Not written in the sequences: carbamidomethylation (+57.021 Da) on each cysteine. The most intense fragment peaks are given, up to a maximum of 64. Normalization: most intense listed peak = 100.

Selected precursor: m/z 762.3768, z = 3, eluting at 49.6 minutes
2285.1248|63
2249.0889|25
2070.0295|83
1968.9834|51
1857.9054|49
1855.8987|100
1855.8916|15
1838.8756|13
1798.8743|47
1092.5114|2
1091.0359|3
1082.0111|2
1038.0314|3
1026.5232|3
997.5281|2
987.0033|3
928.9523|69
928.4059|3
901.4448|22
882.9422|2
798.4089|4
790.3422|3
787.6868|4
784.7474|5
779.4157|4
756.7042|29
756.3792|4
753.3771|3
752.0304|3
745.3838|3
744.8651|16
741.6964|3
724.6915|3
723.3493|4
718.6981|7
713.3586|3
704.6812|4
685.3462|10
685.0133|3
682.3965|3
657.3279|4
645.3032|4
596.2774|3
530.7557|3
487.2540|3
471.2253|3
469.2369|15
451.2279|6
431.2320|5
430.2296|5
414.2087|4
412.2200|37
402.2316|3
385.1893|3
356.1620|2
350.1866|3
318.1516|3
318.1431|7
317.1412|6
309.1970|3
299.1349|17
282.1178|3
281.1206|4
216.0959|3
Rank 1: NTTIGPNVSIGNGCHVTDSTIK
Chance of being right: 90%
Mods: only the fixed ones
Mass error: -1.4 ppm
Intensity explained: 61%
Backbone bonds with an ion: 7 of 21
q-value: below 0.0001
Species: Flavobacterium johnsoniae
Precursor neutral mass: 2284.109 Da
Stretches of unproven order: N1-T2, P6-V8, S9-I10, G11-G13, C14-K22
Marked peaks: 1855.8987 y18 | 2070.0295 y20 | 2285.1248 p | 1968.9834 y19 | 1798.8743 y17 | 412.2200 b4-H2O | 756.7042 p-NH3+++ | 299.1349 b3-H2O | 744.8651 y14++ | 469.2369 b5-H2O | 1838.8756 y18-NH3 | 317.1412 b3 | 430.2296 b4 | 756.3792 p-H2O+++ | 779.4157 b8-H2O | 402.2316 a4 | 487.2540 b5 | 1026.5232 y20-H2O++ | 530.7557 y9++ | 216.0959 b2 | 997.5281 b10

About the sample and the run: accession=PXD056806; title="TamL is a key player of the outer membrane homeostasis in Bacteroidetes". Biological source: Flavobacterium johnsoniae. The sample: medium: CYE medium. Digestion enzyme: trypsin. Source instrument: timsTOF Pro.